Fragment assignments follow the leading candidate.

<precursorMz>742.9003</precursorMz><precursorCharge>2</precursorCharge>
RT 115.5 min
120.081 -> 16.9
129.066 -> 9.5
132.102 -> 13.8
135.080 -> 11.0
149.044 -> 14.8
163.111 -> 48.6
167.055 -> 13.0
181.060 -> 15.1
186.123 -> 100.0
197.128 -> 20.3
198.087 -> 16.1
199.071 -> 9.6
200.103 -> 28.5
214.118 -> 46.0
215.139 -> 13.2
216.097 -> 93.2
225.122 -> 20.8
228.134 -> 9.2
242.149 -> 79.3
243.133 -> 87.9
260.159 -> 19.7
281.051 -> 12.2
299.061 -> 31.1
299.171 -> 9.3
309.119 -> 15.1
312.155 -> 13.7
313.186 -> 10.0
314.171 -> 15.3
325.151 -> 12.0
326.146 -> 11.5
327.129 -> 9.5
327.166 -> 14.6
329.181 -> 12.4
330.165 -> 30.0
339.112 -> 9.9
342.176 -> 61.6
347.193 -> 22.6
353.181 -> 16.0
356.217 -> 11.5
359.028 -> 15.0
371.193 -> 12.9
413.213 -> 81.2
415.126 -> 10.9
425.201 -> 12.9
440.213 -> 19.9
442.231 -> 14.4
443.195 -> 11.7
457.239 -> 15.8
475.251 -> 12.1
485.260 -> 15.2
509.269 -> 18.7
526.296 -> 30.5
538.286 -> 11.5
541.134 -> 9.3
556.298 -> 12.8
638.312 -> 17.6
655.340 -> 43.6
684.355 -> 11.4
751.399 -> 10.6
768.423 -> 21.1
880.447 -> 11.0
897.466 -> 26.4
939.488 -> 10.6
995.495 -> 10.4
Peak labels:
- 242.149: b2
- 655.340: b5
- 897.466: b7
- 768.423: b6
- 225.122: b2-NH3
- 638.312: b5-NH3
- 353.181: b3-NH3
- 457.239: y4-H2O
- 485.260: y8-NH3++
- 475.251: y4
- 880.447: b7-NH3
- 751.399: b6-NH3
Proposed peptide: QLQERLELAEQK (tentative, 55%)
Observed mass: 1483.786 Da

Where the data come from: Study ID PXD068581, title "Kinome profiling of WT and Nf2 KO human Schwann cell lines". Sample source (organism): Homo sapiens. Sample details: strain: hTERT ipn02.3 2lambda Schwann cell line; material: cultured Schwann cells; genotype: NF2 knockout; clone: NF2 knockout clone 3; medium: DMEM with 10% fetal bovine serum; extract: multiplexed kinase inhibitor bead (MIB) enrichment. The enzyme used for digestion was trypsin. Instrument = Q Exactive HF; fragmentation = HCD.